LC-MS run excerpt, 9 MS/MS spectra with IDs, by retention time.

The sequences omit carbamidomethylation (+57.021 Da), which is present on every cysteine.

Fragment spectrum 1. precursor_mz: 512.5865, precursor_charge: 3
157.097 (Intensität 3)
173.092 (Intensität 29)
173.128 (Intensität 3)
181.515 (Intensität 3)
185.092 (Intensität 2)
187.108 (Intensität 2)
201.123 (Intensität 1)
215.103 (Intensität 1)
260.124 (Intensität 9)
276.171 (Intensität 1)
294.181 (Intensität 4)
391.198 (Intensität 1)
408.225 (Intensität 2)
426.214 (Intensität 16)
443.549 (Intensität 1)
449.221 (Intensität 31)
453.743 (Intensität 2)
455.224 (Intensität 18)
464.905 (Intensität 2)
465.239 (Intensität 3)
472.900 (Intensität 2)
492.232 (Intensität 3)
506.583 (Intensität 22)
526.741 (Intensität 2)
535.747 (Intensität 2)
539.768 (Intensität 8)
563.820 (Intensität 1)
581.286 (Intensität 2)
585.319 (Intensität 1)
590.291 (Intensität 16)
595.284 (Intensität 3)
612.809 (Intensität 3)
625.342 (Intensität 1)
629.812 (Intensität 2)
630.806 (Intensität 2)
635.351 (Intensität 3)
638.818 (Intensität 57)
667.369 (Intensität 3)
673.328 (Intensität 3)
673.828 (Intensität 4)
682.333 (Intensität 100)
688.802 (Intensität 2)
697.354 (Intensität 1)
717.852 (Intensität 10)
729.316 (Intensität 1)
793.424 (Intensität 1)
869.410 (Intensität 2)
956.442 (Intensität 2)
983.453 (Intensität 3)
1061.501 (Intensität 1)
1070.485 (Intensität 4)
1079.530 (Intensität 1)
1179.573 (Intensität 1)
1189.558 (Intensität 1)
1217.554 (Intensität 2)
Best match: TASPTGDRDGGLNFK - 99%
Theoretical neutral mass: 1534.7376 Da
Matched intensity: 78%
Source protein: Cilia-and flagella-associated protein 96 (CHLRE_03g146127v5, A8J2Y0)
Measured neutral mass: 1534.738 Da
Annotation:
- y2, 294.18
- y3, 408.23
- y6, 635.35
- y8^2+, 453.74
- y10^2+, 539.77
- y11, 1179.57
- y11^2+, 590.29
- y12^2+, 638.82
- y12^3+, 426.21
- y13^2+, 682.33
- y13^3+, 455.22
- y14^2+, 717.85
- b2, 173.09
- b3, 260.12
- y2-H2O, 276.17
- y3-NH3, 391.20
- y10-NH3, 1061.50
- y11-H2O^2+, 581.29
- y12-H2O^2+, 629.81
- y13-H2O^2+, 673.33
- parent-H2O^3+, 506.58
- int. SP-CO, 157.10
- int. SP, 185.09
- y13-H2O^2+ M+1, 673.83

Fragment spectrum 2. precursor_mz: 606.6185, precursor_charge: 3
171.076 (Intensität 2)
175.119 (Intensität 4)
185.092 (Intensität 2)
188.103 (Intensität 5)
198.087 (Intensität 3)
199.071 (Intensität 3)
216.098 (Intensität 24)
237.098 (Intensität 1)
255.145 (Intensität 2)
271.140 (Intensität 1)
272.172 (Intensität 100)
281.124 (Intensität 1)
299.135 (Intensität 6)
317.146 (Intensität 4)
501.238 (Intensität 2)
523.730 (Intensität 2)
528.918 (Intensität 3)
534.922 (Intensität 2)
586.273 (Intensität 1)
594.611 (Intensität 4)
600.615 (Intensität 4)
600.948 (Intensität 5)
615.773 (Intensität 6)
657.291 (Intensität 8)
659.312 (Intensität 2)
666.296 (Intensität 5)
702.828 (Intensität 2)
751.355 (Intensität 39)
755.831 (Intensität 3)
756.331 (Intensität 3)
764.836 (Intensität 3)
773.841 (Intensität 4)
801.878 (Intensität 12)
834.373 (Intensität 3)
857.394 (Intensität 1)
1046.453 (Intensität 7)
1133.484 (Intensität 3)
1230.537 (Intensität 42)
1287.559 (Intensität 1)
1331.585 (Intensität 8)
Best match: NTTPSPDNYGRVEDPR - 90%
Theoretical neutral mass: 1816.8340 Da
Matched intensity: 68%
Source protein: Uncharacterized protein (CHLRE_12g538050v5, A0A2K3D5A7)
Measured neutral mass: 1816.834 Da
Annotation:
- y1, 175.12
- y2, 272.17
- y11^2+, 659.31
- y12^2+, 702.83
- y13^2+, 751.36
- y13^3+, 501.24
- y14^2+, 801.88
- y14^3+, 534.92
- b2, 216.10
- b3, 317.15
- b14^2+, 773.84
- y2-NH3, 255.15
- b2-H2O, 198.09
- b2-NH3, 199.07
- b3-H2O, 299.14
- b14-H2O^2+, 764.84
- a2, 188.10
- parent-H2O^3+, 600.62
- parent-NH3^3+, 600.95
- int. PS, 185.09

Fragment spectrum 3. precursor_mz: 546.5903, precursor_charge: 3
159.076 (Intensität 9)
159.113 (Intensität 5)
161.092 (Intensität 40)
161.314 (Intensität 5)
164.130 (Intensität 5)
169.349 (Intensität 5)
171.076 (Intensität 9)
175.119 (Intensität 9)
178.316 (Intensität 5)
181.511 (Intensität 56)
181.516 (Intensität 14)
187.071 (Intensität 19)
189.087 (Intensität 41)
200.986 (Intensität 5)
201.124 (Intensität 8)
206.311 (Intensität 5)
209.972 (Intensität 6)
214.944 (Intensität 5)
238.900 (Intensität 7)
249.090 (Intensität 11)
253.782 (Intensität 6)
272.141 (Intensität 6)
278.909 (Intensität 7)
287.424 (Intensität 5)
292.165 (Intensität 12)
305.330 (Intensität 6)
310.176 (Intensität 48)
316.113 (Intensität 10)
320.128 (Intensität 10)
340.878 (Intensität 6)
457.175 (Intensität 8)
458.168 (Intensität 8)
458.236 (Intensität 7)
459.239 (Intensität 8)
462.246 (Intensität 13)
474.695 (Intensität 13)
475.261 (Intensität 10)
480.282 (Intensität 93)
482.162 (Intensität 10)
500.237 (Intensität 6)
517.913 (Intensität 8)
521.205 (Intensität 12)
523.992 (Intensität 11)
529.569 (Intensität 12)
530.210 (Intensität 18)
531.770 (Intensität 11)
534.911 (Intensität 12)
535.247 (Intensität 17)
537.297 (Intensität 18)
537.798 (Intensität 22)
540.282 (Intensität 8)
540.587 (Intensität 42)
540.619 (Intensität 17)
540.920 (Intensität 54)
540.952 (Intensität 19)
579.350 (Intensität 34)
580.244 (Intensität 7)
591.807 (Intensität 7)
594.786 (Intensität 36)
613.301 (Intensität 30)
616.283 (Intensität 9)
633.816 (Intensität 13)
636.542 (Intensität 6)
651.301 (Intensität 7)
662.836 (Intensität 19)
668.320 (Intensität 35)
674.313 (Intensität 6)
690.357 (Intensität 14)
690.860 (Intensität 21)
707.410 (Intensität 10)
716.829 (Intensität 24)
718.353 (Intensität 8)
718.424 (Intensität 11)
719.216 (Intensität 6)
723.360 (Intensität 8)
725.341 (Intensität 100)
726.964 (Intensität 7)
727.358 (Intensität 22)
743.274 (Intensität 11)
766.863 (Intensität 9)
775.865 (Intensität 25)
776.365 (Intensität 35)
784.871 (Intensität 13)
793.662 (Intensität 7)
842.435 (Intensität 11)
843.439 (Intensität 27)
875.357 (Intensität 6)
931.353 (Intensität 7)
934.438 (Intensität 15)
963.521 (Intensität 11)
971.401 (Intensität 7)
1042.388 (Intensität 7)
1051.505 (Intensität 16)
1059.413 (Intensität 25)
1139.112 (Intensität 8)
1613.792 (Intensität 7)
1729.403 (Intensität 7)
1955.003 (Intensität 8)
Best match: STNFHDNDQVGIYK - 99%
Theoretical neutral mass: 1636.7481 Da
Matched intensity: 49%
Source protein: EF-hand domain-containing protein (CHLRE_04g217949v5, A0A2K3DTI7)
Measured neutral mass: 1636.749 Da
Annotation:
- y2, 310.18
- y4, 480.28
- y5, 579.35
- y6, 707.41
- y9, 1051.51
- y10^2+, 594.79
- y11^2+, 668.32
- y12^2+, 725.34
- y13^2+, 775.87
- b2, 189.09
- b8, 931.35
- b9, 1059.41
- b9^2+, 530.21
- y2-H2O, 292.17
- y12-NH3^2+, 716.83
- y13-H2O^2+, 766.86
- b2-H2O, 171.08
- b8-H2O^2+, 457.18
- b9-NH3, 1042.39
- b9-H2O^2+, 521.21
- a2, 161.09
- parent-H2O^3+, 540.59
- parent-NH3^3+, 540.92
- int. HDND, 482.16
- y13^2+ M+1, 776.37

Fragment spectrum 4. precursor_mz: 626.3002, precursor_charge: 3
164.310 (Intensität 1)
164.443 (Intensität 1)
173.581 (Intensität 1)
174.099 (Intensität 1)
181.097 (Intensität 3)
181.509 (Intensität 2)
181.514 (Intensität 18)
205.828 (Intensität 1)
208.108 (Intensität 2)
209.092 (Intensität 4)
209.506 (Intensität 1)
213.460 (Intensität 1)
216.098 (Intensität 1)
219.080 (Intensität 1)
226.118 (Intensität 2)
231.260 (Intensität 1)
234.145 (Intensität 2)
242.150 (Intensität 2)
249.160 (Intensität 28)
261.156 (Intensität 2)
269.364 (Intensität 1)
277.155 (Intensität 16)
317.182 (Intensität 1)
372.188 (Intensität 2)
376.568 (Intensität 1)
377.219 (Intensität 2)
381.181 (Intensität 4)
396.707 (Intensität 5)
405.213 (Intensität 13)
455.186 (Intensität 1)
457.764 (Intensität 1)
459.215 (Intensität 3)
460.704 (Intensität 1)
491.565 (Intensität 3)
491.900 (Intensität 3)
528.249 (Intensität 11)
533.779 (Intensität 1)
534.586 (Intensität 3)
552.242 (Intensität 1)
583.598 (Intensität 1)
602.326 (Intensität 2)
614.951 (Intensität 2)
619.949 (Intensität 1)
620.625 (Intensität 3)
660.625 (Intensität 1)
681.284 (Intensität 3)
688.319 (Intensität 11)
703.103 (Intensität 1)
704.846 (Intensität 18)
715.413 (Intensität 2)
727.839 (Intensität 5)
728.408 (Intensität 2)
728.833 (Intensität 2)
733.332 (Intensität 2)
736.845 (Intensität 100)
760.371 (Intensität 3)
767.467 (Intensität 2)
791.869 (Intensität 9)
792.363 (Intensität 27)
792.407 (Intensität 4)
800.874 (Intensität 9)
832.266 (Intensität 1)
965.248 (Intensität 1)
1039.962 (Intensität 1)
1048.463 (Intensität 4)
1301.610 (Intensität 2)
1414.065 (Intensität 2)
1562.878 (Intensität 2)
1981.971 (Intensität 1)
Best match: YLQPPNNEEPWKM[+15.9949]SK - 90%
Theoretical neutral mass: 1875.8825 Da
Matched intensity: 74%
Measured neutral mass: 1875.879 Da
Annotation:
- y2, 234.15
- y3, 381.18
- y6, 792.41
- y6^2+, 396.71
- y11^2+, 688.32
- y12^2+, 736.85
- y12^3+, 491.57
- y13^2+, 800.87
- b2, 277.16
- b3, 405.21
- y3-CH4SO, 317.18
- y6-CH4SO, 728.41
- y12-CH4SO^2+, 704.85
- y12-H2O^2+, 727.84
- y13-H2O^2+, 791.87
- y13-NH3^2+, 792.36
- a2, 249.16
- a3, 377.22
- parent-NH3^3+, 620.63
- int. QP, 226.12
- int. LQ, 242.15
- int. PNNE, 455.19
- int. PPNNE, 552.24
- int. PPNNEE, 681.28
- y12^3+ M+1, 491.90

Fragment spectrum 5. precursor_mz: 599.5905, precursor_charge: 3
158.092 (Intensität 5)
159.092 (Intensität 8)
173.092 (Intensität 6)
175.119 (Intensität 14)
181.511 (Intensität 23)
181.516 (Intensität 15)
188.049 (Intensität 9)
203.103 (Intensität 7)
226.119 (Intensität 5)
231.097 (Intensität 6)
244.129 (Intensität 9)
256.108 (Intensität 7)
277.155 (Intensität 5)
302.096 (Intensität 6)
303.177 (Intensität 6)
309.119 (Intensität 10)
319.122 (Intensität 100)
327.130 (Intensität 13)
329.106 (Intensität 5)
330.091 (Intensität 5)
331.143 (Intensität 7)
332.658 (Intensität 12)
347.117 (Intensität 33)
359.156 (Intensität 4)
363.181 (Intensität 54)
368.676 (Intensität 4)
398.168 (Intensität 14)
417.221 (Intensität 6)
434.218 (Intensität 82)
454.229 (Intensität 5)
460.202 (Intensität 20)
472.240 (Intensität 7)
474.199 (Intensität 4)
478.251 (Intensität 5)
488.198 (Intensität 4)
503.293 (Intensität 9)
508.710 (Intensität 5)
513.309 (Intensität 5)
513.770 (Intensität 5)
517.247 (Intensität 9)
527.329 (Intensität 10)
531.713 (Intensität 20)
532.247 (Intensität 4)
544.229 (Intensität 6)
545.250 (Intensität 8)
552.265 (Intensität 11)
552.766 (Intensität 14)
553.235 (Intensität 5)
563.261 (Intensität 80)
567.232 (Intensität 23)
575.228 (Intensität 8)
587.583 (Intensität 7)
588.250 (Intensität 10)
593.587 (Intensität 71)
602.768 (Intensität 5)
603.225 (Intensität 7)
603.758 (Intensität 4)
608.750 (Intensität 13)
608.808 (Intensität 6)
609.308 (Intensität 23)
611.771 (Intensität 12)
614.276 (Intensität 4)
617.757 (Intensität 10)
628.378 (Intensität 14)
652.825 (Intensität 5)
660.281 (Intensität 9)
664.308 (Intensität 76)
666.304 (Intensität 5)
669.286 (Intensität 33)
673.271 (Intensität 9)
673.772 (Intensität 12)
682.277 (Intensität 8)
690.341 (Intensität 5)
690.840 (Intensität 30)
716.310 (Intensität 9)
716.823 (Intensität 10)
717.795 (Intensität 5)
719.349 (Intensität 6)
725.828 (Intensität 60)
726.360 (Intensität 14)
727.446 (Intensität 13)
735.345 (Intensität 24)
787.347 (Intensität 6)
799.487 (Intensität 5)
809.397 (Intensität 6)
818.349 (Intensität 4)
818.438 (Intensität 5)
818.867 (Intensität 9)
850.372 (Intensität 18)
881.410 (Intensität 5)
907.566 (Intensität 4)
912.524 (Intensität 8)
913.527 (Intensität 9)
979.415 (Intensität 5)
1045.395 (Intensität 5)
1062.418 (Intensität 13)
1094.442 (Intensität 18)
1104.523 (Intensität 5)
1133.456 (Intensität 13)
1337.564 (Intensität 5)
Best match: CWLDKDEDATEAGMR - 99%
Theoretical neutral mass: 1795.7505 Da
Matched intensity: 68%
Source protein: TIR domain-containing protein (CHLRE_12g557503v5, A0A2K3D753)
Measured neutral mass: 1795.750 Da
Annotation:
- y1, 175.12
- y3, 363.18
- y4, 434.22
- y5, 563.26
- y6, 664.31
- y6^2+, 332.66
- y7, 735.35
- y8, 850.37
- y9, 979.42
- y10, 1094.44
- y11^2+, 611.77
- y12, 1337.56
- y12^2+, 669.29
- y13^2+, 725.83
- y14^2+, 818.87
- b2, 347.12
- b3, 460.20
- b4, 575.23
- b6, 818.35
- b7^2+, 474.20
- b8, 1062.42
- b8^2+, 531.71
- b9, 1133.46
- b9^2+, 567.23
- b10^2+, 617.76
- b11^2+, 682.28
- b12^2+, 717.80
- y1-NH3, 158.09
- y5-H2O, 545.25
- y11-H2O^2+, 602.77
- y12-H2O^2+, 660.28
- y13-H2O^2+, 716.82
- b2-H2O, 329.11
- b8-NH3, 1045.40
- b10-H2O^2+, 608.75
- b11-H2O^2+, 673.27
- a2, 319.12
- parent-H2O^3+, 593.59
- int. AT, 173.09
- int. TE-CO, 203.10
- int. TE, 231.10
- int. DK, 244.13
- int. DKD, 359.16
- int. LDKD, 472.24
- int. DKDE, 488.20
- immonium W, 159.09
- b11-H2O^2+ M+1, 673.77

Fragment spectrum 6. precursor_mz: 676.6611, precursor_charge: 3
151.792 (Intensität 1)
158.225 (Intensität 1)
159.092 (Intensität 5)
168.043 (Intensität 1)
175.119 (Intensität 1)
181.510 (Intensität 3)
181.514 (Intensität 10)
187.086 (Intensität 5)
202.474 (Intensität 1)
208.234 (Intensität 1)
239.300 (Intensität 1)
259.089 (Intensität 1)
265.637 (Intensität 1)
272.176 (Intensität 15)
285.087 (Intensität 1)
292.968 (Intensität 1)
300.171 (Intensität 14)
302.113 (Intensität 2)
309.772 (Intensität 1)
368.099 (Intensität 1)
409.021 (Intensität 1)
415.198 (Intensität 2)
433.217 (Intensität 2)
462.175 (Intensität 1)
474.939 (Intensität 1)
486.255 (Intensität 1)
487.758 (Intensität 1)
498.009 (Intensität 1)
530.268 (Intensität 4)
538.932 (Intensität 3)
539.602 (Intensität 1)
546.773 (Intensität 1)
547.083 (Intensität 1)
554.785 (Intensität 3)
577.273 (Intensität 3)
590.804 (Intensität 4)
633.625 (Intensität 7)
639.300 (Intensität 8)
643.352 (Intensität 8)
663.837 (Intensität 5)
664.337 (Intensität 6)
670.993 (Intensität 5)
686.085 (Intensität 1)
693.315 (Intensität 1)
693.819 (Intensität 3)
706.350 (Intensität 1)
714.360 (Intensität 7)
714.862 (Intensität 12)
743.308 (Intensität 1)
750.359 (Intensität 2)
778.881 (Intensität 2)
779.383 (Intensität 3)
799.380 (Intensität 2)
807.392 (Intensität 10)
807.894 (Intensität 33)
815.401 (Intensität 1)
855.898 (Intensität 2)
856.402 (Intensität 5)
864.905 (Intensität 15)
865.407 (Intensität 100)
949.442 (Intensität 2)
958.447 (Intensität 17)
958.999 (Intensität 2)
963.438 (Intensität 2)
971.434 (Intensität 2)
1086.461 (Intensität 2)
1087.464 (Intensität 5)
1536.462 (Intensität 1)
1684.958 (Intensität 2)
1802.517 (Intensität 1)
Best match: LWDGETFAHRGDLPGGSGR - 99%
Theoretical neutral mass: 2026.9609 Da
Matched intensity: 29%
Source protein: NACHT domain-containing protein (CHLRE_17g723450v5, A0A2K3CQG1)
Measured neutral mass: 2026.961 Da
Annotation:
- y1, 175.12
- y5, 433.22
- y6, 530.27
- y6^2+, 265.64
- y7, 643.35
- y9, 815.40
- y10^2+, 486.26
- y11^2+, 554.79
- y13^2+, 663.84
- y14^2+, 714.36
- y15^2+, 778.88
- y16^2+, 807.39
- y17^2+, 864.91
- b2, 300.17
- b3, 415.20
- b12^2+, 693.32
- y17-H2O^2+, 855.90
- a2, 272.18
- immonium W, 159.09
- y13^2+ M+1, 664.34
- y15^2+ M+1, 779.38

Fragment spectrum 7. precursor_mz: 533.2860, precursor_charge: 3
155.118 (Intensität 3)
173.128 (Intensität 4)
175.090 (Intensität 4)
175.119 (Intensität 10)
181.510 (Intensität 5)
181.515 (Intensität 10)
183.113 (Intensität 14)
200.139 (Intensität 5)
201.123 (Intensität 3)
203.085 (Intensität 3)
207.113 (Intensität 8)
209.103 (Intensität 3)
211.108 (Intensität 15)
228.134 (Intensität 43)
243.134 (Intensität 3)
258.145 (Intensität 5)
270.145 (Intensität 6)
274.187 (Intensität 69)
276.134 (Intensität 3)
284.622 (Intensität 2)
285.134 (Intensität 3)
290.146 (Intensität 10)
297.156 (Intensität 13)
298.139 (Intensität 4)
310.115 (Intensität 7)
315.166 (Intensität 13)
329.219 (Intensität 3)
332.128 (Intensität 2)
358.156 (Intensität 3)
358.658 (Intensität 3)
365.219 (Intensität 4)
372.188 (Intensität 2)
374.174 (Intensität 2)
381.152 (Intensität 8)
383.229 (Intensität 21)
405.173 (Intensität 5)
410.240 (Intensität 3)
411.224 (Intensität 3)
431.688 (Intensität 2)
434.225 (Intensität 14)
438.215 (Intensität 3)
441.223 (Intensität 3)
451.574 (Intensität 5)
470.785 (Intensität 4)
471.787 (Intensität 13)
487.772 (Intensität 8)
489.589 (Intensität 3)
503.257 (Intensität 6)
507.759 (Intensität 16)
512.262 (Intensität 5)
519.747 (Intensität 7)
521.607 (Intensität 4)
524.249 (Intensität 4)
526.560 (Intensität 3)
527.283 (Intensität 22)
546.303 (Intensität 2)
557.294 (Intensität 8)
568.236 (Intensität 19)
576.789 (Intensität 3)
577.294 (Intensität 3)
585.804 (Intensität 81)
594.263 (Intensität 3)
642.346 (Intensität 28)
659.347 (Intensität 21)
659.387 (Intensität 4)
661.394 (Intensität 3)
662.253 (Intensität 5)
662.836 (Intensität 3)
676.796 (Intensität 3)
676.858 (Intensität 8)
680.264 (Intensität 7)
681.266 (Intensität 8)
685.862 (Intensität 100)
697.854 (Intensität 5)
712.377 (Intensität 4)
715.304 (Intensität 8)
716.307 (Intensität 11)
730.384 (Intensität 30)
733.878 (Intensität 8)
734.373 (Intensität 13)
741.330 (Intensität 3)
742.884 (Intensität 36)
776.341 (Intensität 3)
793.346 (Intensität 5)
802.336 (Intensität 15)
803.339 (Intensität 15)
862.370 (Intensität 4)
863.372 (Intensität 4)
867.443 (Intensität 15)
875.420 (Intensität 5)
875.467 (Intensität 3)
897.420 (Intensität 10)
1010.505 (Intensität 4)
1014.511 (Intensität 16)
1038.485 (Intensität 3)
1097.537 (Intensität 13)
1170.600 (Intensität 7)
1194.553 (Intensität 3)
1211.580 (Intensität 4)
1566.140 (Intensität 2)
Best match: LNSLGVFHAGVNDVR - 99%
Theoretical neutral mass: 1596.8372 Da
Matched intensity: 65%
Source protein: Uncharacterized protein (CHLRE_03g174800v5, A0A2K3DXC2)
Measured neutral mass: 1596.836 Da
Annotation:
- y1, 175.12
- y2, 274.19
- y4, 503.26
- y6, 659.35
- y7, 730.38
- y8, 867.44
- y8^2+, 434.23
- y9, 1014.51
- y9^2+, 507.76
- y10^2+, 557.29
- y11, 1170.60
- y11^2+, 585.80
- y12^2+, 642.35
- y13^2+, 685.86
- y14^2+, 742.88
- b2, 228.13
- b3, 315.17
- b13^2+, 662.84
- y3-NH3, 372.19
- y11-NH3^2+, 577.29
- y13-H2O^2+, 676.86
- y14-H2O^2+, 733.88
- y14-NH3^2+, 734.37
- b2-NH3, 211.11
- b3-H2O, 297.16
- b3-NH3, 298.14
- b4-H2O, 410.24
- b4-NH3, 411.22
- a2, 200.14
- parent-H2O^3+, 527.28
- int. SL-CO, 173.13
- int. SL-H2O, 183.11
- int. SL, 201.12
- int. HA, 209.10
- int. SLG, 258.15
- int. FH, 285.13
- int. GVFH, 441.22
Probable co-eluting peptide: DGHAPDSLSFYDDR, 3+, precursor 532.23. Ions: y2 290.15, b3 310.12, b4 381.15, y3 405.17, y4 568.24, b7 680.26, y5 715.30, b8 793.35, y6 802.34

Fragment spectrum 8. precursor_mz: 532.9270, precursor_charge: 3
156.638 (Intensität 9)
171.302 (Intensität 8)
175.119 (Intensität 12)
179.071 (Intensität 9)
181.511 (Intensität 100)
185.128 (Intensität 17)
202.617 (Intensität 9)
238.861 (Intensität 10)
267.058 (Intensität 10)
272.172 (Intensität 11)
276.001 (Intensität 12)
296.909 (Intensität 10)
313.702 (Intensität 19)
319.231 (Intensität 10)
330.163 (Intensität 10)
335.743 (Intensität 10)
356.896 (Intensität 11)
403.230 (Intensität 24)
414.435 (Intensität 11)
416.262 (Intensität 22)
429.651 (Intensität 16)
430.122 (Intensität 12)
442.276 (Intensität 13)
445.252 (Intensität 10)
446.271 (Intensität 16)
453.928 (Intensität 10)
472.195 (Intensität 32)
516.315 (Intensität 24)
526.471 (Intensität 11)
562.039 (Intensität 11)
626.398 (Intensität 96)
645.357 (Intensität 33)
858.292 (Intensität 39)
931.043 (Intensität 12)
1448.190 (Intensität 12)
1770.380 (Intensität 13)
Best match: VEDHDDM[+15.9949]LPILQR - 90%
Theoretical neutral mass: 1595.7614 Da
Matched intensity: 30%
Source protein: Cilia- and flagella-associated protein 61 (CFAP61, A8IF44)
Measured neutral mass: 1595.759 Da
Annotation:
- y1, 175.12
- y3, 416.26
- y5, 626.40
- y5^2+, 313.70
- b7, 858.29
- b7^2+, 429.65

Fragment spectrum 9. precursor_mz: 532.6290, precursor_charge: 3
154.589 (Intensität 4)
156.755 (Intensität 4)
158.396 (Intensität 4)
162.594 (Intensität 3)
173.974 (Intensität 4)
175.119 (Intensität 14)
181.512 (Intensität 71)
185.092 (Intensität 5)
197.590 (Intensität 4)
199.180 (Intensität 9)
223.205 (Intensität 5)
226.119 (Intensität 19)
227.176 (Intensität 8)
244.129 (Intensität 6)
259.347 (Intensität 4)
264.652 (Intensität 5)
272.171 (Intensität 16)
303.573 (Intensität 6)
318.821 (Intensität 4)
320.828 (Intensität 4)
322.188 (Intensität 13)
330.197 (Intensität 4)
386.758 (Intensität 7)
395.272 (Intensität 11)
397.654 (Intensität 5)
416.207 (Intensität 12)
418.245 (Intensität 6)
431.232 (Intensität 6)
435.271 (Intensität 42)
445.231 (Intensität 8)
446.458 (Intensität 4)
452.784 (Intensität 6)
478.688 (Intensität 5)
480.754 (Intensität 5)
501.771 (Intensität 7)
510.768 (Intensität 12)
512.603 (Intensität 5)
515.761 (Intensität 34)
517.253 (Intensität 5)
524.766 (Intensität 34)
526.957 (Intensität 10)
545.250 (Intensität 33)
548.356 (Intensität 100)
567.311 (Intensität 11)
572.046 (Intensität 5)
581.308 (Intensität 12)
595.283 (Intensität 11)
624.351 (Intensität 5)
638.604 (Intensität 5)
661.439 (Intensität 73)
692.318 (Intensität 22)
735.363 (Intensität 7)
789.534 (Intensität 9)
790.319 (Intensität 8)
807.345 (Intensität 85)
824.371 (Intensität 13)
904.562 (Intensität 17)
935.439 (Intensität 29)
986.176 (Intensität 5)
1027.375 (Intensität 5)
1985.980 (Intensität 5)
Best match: RMQEFDKLLLFR - 99%
Theoretical neutral mass: 1594.8654 Da
Matched intensity: 67%
Measured neutral mass: 1594.865 Da
Annotation:
- y1, 175.12
- y2, 322.19
- y3, 435.27
- y4, 548.36
- y5, 661.44
- y6, 789.53
- y6^2+, 395.27
- y7, 904.56
- y7^2+, 452.78
- b3, 416.21
- b4, 545.25
- b5, 692.32
- b6, 807.35
- b7, 935.44
- b8^2+, 524.77
- b9^2+, 581.31
- y3-NH3, 418.25
- y6-NH3^2+, 386.76
- b6-NH3, 790.32
- b8-H2O^2+, 515.76
- a4, 517.25
- parent-NH3^3+, 526.96
- int. LL-CO, 199.18
- int. LL, 227.18
- int. DK, 244.13

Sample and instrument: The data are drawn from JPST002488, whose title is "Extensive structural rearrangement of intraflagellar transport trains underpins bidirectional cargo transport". Sample origin: Chlamydomonas reinhardtii. The study determines the structure of retrograde intraflagellar transport trains in Chlamydomonas cilia using cryo-electron tomography and in situ cross-linking mass spectrometry. Cilia from a temperature-sensitive dynein-2 mutant, shifted to the restrictive temperature to enrich retrograde trains, were cross-linked with DSSO during deciliation. Size-exclusion fractions of the digest were analysed by LC-MS in two independent preparations. Sample details: strain: CC-4422 (dhc1b-3, mt+); genotype: dhc1b-3 temperature-sensitive dynein-2 heavy chain mutant; material: cilia; treatment: 34 °C for 10 hours, in situ DSSO cross-linking; medium: Tris-acetate-phosphate (TAP); extract: DSSO cross-linked peptides, size exclusion chromatography fraction; fraction: SEC B12. The protease here was trypsin. Acquisition was done on Orbitrap Eclipse.